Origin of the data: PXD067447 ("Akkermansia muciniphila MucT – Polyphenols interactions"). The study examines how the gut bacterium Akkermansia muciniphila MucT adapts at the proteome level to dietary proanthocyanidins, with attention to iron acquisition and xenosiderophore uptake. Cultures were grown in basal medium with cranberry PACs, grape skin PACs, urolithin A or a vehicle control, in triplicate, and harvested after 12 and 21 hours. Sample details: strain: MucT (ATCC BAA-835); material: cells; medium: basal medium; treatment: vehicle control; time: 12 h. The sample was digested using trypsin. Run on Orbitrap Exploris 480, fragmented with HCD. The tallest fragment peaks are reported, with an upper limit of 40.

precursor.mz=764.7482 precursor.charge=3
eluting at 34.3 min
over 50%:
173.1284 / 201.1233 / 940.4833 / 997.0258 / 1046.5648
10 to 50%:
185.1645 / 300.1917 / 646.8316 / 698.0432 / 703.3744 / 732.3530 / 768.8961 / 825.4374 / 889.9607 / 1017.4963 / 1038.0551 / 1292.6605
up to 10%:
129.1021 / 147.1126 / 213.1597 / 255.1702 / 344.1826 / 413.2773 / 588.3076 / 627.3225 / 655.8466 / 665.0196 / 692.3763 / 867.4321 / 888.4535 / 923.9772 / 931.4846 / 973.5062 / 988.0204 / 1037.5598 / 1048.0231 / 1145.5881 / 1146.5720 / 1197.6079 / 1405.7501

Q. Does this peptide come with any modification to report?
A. The answer is no.

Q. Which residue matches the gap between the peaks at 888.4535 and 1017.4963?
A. They sit 129.0428 apart, and that matches glutamate (E) (residue mass 129.0426).

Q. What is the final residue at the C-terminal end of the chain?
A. K (lysine).

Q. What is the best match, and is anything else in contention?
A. {"TVVLTELMIFKERPGAASSDK": 0.99}

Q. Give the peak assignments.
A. 129.1021 [y1-H2O], 147.1126 [y1], 173.1284 [a2], 185.1645 [int. VL-CO], 201.1233 [b2], 213.1597 [int. VL], 300.1917 [b3], 344.1826 [int. LTE], 413.2773 [b4], 646.8316 [y12^2], 665.0196 [y18^3], 698.0432 [y19^3], 703.3744 [y13^2], 732.3530 [y8], 768.8961 [y14^2], 825.4374 [y15^2], 888.4535 [y9], 889.9607 [y16^2], 931.4846 [y17-H2O^2], 940.4833 [y17^2], 988.0204 [y18-H2O^2], 997.0258 [y18^2], 1017.4963 [y10], 1037.5598 [y19-H2O^2], 1038.0551 [y19-NH3^2], 1046.5648 [y19^2], 1145.5881 [y11], 1292.6605 [y12], 1405.7501 [y13]